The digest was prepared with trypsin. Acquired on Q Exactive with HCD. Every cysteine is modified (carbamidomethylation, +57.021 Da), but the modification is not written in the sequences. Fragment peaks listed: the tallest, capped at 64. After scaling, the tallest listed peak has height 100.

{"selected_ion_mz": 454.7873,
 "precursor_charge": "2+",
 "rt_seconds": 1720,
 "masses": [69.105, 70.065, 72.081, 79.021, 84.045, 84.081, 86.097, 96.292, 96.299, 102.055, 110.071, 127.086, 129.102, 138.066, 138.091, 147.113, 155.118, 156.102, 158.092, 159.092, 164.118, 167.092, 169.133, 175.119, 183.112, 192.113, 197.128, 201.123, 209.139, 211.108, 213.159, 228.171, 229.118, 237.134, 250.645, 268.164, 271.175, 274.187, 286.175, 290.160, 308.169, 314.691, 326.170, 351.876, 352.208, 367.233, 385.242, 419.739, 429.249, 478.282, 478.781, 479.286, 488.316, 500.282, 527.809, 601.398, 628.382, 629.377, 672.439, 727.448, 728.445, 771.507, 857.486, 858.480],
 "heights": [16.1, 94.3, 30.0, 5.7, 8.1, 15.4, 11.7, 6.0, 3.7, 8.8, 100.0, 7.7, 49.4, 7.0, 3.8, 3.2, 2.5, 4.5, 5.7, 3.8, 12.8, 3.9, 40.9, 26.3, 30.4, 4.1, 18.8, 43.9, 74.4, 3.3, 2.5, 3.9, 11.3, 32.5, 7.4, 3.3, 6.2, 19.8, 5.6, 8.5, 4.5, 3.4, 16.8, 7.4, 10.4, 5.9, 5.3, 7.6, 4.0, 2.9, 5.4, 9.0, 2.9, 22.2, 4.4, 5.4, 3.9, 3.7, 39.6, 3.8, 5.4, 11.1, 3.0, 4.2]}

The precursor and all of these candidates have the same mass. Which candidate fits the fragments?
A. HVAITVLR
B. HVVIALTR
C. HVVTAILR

Option A: HVAITVLR. Matches (b and y ions) = 7 for A, 4 for B and 4 for C.

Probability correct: 99%
Labelled peaks: immonium V 72.081, immonium L/I 86.097, immonium H 110.071, y1-NH3 158.092, y1 175.119, a2 209.139, b2 237.134, int. AIT-H2O 268.164, y2-NH3 271.175, int. AIT 286.175, b3-H2O 290.160, b3 308.169, int. VAIT 385.242, y4 488.316, y5 601.398, y6 672.439, y7 771.507